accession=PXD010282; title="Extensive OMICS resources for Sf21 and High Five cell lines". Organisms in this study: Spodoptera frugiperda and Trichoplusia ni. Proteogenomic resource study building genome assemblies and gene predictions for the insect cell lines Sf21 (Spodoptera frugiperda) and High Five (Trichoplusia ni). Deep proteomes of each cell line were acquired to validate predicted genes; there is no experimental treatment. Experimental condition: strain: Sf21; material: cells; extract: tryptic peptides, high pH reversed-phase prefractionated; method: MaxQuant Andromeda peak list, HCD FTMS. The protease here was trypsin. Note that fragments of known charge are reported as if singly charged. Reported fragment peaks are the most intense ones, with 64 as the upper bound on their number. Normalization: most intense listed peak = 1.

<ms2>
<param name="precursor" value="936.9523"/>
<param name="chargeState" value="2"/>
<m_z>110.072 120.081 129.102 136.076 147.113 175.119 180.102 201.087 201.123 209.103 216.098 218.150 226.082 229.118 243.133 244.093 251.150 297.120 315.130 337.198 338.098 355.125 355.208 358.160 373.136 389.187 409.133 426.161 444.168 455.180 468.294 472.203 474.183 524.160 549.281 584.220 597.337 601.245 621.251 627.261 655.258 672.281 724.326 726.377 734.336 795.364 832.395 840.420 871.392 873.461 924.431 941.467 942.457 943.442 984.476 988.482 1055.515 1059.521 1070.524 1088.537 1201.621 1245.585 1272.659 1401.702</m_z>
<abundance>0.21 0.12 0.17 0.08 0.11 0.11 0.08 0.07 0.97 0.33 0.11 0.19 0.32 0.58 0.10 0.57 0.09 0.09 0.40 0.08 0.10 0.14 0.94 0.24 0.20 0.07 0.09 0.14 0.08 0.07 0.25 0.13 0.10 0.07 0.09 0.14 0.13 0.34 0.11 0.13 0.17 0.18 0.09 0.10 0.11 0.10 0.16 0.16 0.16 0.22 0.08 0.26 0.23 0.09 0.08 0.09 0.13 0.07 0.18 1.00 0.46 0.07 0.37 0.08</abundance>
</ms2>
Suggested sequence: DLENEAIFTNEEIHAK, probability 0.99
Modified residues: none | Error: -0.0 ppm | Share of listed intensity explained: 78% | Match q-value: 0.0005 | Order not shown by the fragments: D1-L2
Marked peaks:
110.072: immonium H
120.081: immonium F
129.102: y1-H2O
147.113: y1
201.087: internal-EA
201.123: a2
209.103: internal-HA
216.098: internal-TN
218.150: y2
226.082: internal-EN-H2O
229.118: b2
243.133: internal-LE
244.093: internal-EN
251.150: internal-IH
297.120: internal-NEA-H2O
315.130: internal-NEA
337.198: y3-H2O
355.125: internal-ENE-H2O
355.208: y3
358.160: b3
373.136: internal-ENE
455.180: b4-NH3
468.294: y4
472.203: b4
474.183: internal-TNEE
584.220: b5-NH3
597.337: y5
601.245: b5
655.258: b6-NH3
672.281: b6
726.377: y6
840.420: y7
941.467: y8
1070.524: y9-H2O
1088.537: y9
1201.621: y10
1272.659: y11
1401.702: y12